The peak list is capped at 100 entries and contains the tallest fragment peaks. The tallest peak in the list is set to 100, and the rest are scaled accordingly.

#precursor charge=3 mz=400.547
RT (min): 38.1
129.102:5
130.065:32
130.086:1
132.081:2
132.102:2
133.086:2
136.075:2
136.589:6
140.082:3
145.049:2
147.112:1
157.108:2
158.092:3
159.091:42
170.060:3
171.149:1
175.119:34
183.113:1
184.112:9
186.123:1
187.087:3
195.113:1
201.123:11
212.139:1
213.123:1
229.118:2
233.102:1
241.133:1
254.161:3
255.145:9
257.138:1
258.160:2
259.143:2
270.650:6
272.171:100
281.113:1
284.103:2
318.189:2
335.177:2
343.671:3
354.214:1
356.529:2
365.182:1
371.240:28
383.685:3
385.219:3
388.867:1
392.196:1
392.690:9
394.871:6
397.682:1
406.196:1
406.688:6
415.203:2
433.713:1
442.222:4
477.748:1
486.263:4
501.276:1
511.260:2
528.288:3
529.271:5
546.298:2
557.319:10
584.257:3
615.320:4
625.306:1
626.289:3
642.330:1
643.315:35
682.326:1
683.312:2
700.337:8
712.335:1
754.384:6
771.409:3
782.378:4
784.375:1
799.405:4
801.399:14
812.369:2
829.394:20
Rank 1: DLRGSNWVPR 99%
Share of listed intensity explained: 70% | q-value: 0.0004 | Taxon: Homo sapiens | Order taken from the database: D1-L2, G4-S5
Peak annotations: 136.59 y2^2, 157.11 y1-H2O, 158.09 y1-NH3, 159.09 W immonium, 175.12 y1, 186.12 y3^2, 201.12 a2, 229.12 b2, 254.16 y2-H2O, 255.15 y2-NH3, 270.65 y4-NH3^2, 272.17 y2, 354.21 y3-NH3, 371.24 y3, 385.22 b3, 394.87 precursor-NH3^3, 406.20 b7-H2O^2, 406.69 b7-NH3^2, 415.20 b7^2, 477.75 y8-NH3^2, 486.26 y8^2, 501.28 a5, 511.26 b5-H2O, 529.27 b5, 557.32 y4, 615.32 a6, 625.31 b6-H2O, 626.29 b6-NH3, 643.32 b6, 801.40 a7, 812.37 b7-NH3, 829.39 b7

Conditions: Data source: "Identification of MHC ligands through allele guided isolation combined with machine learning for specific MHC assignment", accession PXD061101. Source species: Homo sapiens. These peptides were analyzed without prior protease digestion. Measured on Q Exactive (HCD).